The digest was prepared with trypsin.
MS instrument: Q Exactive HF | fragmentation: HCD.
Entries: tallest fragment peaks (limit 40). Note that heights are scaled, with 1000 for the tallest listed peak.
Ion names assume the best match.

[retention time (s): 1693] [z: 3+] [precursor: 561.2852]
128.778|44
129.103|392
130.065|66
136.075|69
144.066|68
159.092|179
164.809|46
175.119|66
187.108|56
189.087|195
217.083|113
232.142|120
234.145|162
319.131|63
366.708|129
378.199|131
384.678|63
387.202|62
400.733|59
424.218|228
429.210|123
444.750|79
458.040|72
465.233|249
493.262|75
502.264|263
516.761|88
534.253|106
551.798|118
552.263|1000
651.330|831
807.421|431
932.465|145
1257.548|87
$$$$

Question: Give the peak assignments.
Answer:
234.145  y2
378.199  y4
465.233  y5
552.263  y6
651.330  y7
807.421  y9
217.083  b2
129.103  y1-H2O
534.253  y6-H2O
429.210  b7-H2O 2+
189.087  a2
187.108  int. VS
159.092  imm. W

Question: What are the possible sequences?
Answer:
#1 DTKKDTWGVVSSGSSK	99%

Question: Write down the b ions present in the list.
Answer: b2.

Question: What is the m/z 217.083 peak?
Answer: The annotation at m/z 217.083 is b2, which stands for the first 2 residues (DT), charge 1+.